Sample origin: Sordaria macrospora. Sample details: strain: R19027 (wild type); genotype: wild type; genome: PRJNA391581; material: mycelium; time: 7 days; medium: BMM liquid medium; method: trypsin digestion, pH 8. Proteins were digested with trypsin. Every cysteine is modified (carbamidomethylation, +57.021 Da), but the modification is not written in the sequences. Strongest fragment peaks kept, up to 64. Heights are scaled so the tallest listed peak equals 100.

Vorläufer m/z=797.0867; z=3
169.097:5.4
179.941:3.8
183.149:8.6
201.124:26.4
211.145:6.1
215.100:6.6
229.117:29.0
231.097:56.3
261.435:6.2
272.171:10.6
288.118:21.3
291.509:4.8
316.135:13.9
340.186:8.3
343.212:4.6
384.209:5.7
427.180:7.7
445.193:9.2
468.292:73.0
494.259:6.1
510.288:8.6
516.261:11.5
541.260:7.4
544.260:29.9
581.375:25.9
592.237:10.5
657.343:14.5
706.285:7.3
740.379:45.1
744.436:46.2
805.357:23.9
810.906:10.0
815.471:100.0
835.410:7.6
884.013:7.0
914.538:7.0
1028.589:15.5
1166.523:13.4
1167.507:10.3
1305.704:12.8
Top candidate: DLTDVIIPAM[+15.9949]FENVAYIPVPR, confident, 99%
PTMs: oxidation on M10
Molecular formula: C110H173N25O32S
Theoretical neutral mass: 2388.2399 Da
Mass error: -0.7 ppm
Matched intensity: 61%
Cleavages seen: 11 of 20
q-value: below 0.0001
Species: Sordaria macrospora
Residues whose order the peaks leave open: D1-L2, T3-D4, I7-E12, P18-V19, P20-R21
Interpreted peaks:
* 272.171 = y2
* 468.292 = y4
* 581.375 = y5
* 744.436 = y6
* 815.471 = y7
* 914.538 = y8
* 1028.589 = y9
* 229.117 = b2
* 445.193 = b4
* 544.260 = b5
* 657.343 = b6
* 427.180 = b4-H2O
* 201.124 = a2
* 516.261 = a5
* 169.097 = int. PA
* 183.149 = int. IP-CO
* 211.145 = int. IP
* 215.100 = int. DV
* 706.285 = int. PAM[+15.9949]FEN